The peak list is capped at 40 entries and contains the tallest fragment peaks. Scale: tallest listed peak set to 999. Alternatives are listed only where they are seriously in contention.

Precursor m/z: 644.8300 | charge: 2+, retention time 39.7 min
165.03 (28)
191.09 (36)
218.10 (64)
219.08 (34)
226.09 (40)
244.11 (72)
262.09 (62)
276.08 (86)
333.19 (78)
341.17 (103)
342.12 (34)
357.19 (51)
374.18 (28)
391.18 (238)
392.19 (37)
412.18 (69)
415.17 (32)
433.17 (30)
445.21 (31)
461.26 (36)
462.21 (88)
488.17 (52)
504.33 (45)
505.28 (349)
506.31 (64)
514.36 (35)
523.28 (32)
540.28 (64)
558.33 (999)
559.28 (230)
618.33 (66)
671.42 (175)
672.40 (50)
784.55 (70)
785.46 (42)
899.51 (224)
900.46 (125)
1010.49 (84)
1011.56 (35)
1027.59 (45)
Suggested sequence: (+43.01)-AFQDLIPQDAK
Conf.: 0.80
Neutral mass: 1287.645 Da
Interpreted peaks: {"y5": 558.33, "b4": 505.28, "y5 isotope": 559.28, "y8": 899.51, "y6": 671.42, "y8 isotope": 900.46, "y9-NH3": 1010.49, "y3": 333.19, "b2-H2O": 244.11, "y7": 784.55, "b5": 618.33, "y2": 218.10, "b4 isotope": 506.31, "y5-H2O": 540.28, "b2": 262.09, "b4-NH3": 488.17, "y6 isotope": 672.40, "y9": 1027.59, "y7 isotope": 785.46, "y4": 461.26, "y9-NH3 isotope": 1011.56, "y9²⁺": 514.36}

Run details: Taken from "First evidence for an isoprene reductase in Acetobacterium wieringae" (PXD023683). Experimental condition: organism: enrichment culture (Acetobacterium wieringae and Comamonas sp.); material: cells; medium: H2/bicarbonate minimal medium; treatment: no isoprene; time: 10 days. Enzymatic digestion was performed using trypsin. Mass spectrometer: Orbitrap Fusion Lumos. Fragmentation method: HCD. Fragment m/z values are accurate only to about 0.5.